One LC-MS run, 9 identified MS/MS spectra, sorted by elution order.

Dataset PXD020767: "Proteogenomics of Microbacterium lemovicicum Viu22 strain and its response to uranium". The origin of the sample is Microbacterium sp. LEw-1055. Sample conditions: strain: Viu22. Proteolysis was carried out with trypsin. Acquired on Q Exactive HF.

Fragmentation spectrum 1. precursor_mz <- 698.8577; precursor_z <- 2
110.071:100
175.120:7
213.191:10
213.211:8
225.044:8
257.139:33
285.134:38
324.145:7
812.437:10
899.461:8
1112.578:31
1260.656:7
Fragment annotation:
y1 175.12
y7 812.44
y8 899.46
y11 1112.58
b2 285.13
b3-18 324.15
a2 257.14
imm(H) 110.07
Peptide matches:
* HFGGVSPINAQNR - 90%
Bond coverage: 4 of 12; Order not shown by the fragments: H1-F2, G3-V5, P7-N12

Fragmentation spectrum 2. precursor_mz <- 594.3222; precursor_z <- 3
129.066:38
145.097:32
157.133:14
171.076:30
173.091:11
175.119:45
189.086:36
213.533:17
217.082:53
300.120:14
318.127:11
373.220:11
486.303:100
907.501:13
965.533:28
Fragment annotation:
y1 175.12
y3 373.22
y4 486.30
y9 965.53
b2 217.08
b3 318.13
b3-18 300.12
a2 189.09
int(TA-28) 145.10
int(TA) 173.09
Peptide matches:
* TDTALASRPVPADLPTR - 90%
Bond coverage: 6 of 16; Order not shown by the fragments: T1-D2, A4-R8, P9-D13, P15-T16

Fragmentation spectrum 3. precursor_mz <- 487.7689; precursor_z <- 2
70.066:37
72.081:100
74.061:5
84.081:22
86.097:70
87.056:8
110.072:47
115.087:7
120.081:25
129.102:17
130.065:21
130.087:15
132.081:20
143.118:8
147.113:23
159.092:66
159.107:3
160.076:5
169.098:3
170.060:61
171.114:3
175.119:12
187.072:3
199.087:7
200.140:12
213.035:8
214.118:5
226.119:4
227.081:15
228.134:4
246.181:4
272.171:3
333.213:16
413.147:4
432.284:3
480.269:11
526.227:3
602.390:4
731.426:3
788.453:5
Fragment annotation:
y1 147.11
y2 246.18
y3 333.21
y4 432.28
y6 602.39
y7 731.43
y8 788.45
y1-18 129.10
y1-17 130.09
int(GL-28) 143.12
int(GL) 171.11
int(GE) 187.07
imm(V) 72.08
imm(K-17) 84.08
imm(L/I) 86.10
imm(W) 159.09
Peptide matches:
* WGEGLVSVK - 99%
Bond coverage: 7 of 8; Order not shown by the fragments: G4-L5

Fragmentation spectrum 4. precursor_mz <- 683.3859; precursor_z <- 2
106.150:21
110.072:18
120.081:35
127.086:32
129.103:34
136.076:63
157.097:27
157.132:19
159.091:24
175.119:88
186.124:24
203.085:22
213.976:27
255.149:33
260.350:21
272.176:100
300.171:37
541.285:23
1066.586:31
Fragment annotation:
y1 175.12
y4 541.29
y9 1066.59
b2 300.17
a2 272.18
imm(H) 110.07
imm(W) 159.09
Peptide matches:
* WIVALLETHQR - 90%
Bond coverage: 3 of 10; Protein match: Serine--tRNA ligase (serS, A0A2T7WSW0); Order not shown by the fragments: W1-I2, V3-E7, T8-Q10

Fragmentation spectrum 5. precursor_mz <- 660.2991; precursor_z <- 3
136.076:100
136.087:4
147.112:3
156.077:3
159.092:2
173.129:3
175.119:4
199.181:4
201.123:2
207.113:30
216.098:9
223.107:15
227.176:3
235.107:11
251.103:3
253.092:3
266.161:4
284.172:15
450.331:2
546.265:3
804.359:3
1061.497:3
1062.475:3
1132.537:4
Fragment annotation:
y1 147.11
y2 284.17
y4 546.27
y6 804.36
y9 1061.50
y10 1132.54
b2 235.11
y2-18 266.16
a2 207.11
int(SI-28) 173.13
int(SI) 201.12
int(TN) 216.10
int(SY-28) 223.11
int(SY) 251.10
int(DH) 253.09
imm(Y) 136.08
Peptide matches:
* YASYTNFAGSIEEFDHK - 90%
Bond coverage: 7 of 16; Order not shown by the fragments: Y1-A2, S3-F7, G9-I11, F14-D15

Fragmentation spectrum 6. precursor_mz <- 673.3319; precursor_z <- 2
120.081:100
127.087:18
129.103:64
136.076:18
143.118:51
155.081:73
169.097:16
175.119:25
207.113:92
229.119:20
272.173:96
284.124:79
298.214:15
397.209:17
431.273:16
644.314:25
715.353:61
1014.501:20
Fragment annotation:
y1 175.12
y2 272.17
y5 644.31
y6 715.35
y9 1014.50
a2 207.11
int(PG-28) 127.09
int(PG) 155.08
int(PGE) 284.12
int(PGEI) 397.21
imm(F) 120.08
Peptide matches:
* SFPGEIAGWEPR - 90%
Bond coverage: 5 of 11; Order not shown by the fragments: S1-P3, G4-I6, G8-E10

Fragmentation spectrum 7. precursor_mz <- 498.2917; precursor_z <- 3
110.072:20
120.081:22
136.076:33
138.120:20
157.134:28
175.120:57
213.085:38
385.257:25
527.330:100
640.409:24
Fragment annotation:
y1 175.12
y3 385.26
y5 527.33
y6 640.41
Peptide matches:
* NNAGIIGAAALAAPIR - 90%
Bond coverage: 4 of 15; Order not shown by the fragments: N1-A10, P14-I15

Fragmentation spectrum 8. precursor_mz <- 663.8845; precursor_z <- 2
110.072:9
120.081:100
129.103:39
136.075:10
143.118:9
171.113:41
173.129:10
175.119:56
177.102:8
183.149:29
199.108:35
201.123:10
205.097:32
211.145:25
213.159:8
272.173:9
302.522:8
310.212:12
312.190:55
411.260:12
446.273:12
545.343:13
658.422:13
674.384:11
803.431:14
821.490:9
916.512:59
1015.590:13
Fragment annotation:
y1 175.12
y6 674.38
y7 803.43
y8 916.51
b2 199.11
b3 312.19
b4 411.26
a2 171.11
int(PL-28) 183.15
int(PL) 211.15
int(LV) 213.16
int(PLV) 310.21
Peptide matches:
* TPLVLEVVATER - 99%
Bond coverage: 6 of 11; Order not shown by the fragments: T1-P2, V7-E11
Probable co-eluting peptide: FGADDYLVLSAR (2+, m/z 663.84): b2 205.10, y4 446.27, y5 545.34, y6 658.42, y7 821.49

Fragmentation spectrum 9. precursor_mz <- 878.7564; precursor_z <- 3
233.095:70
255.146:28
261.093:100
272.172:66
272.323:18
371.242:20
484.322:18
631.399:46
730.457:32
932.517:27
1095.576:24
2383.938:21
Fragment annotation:
y2 272.17
y3 371.24
y4 484.32
y5 631.40
y6 730.46
y8 932.52
y9 1095.58
b2 261.09
y2-17 255.15
a2 233.10
Peptide matches:
* MEFYGDRPDVDLTYSDVFLVPR - 90%
Bond coverage: 8 of 21; Order not shown by the fragments: M1-E2, F3-T13, S15-D16, P21-R22